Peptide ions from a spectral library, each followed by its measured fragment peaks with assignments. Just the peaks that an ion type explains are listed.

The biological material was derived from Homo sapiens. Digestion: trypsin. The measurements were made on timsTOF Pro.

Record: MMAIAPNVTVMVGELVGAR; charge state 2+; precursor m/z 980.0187
263.091  8 "b2", 283.140  4 "internal APN", 303.174  4 "y3", 311.173  8 "internal PNV", 316.168  4 "internal MAI", 334.125  27 "b3", 387.204  13 "internal MAIA", 447.210  5 "b4", 490.250  12 "a5", 511.288  7 "internal PNVTV"
518.248  24 "b5", 701.394  23 "y7", 800.461  8 "y8", 828.408  9 "b8", 931.508  27 "y9", 1131.619  26 "y11", 1230.682  6 "y12", 1423.779  6 "y14-H2O", 1441.782  100 "y14", 1512.810  26 "y15"
Confidence: 99%

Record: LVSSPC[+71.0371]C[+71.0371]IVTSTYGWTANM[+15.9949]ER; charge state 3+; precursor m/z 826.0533
213.162  6 "b2", 244.110  6 "internal GW", 369.216  8 "b4-H2O", 482.208  6 "y8-NH3(2+)", 501.239  7 "y4-CH4SO", 508.219  6 "internal TYGW", 565.240  40 "y4", 572.252  14 "y9(2+)", 572.278  5 "y5-CH4SO", 636.279  34 "y5"
673.324  36 "y6-CH4SO", 737.324  100 "y6", 788.358  9 "y20(3+)", 814.359  8 "b7-H2O", 832.363  24 "b7", 859.407  12 "y7-CH4SO", 923.396  18 "y7", 927.449  14 "b8-H2O", 945.448  28 "b8", 962.411  11 "y8-H2O"
980.422  87 "y8", 1044.521  62 "b9", 1127.564  12 "b10-H2O", 1143.491  41 "y9", 1214.569  8 "b11-H2O", 1244.530  10 "y10", 1315.649  20 "b12-H2O", 1432.619  11 "y12", 1535.733  5 "b14-H2O", 1553.735  6 "b14"
1818.838  6 "y15", 2072.887  10 "y17-NH3", 2089.937  23 "y17"
Confidence: 99%